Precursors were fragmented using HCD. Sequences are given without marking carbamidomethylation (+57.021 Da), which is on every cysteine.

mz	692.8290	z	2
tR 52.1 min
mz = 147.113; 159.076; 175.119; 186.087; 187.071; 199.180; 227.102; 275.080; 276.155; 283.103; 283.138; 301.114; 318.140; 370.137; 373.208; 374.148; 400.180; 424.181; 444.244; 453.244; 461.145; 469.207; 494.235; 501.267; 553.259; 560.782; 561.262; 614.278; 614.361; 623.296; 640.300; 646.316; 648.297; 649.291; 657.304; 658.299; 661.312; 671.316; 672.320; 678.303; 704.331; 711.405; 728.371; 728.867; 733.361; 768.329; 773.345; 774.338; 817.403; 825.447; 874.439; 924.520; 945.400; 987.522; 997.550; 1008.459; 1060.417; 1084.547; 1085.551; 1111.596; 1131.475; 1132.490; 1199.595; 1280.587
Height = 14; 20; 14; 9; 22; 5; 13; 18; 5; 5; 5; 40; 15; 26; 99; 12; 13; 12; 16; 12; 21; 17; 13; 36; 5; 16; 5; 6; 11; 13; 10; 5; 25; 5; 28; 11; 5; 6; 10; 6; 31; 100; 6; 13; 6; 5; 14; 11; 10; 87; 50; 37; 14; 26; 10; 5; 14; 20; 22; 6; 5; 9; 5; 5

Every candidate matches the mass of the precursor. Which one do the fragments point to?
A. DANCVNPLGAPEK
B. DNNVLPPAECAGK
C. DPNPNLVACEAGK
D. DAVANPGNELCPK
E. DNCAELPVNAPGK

A; DANCVNPLGAPEK.

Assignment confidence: confident, 99%
Fragment ions: 147.113 (y1); 276.155 (y2); 373.208 (y3); 444.244 (y4); 501.267 (y5); 711.405 (y7); 825.447 (y8); 924.520 (y9); 1084.547 (y10); 187.071 (b2); 301.114 (b3); 461.145 (b4); 283.103 (b3-H2O); 159.076 (a2); 186.087 (internal AN); 227.102 (internal PE); 275.080 (internal NC); 374.148 (internal NCV); 1085.551 (y10 M+1)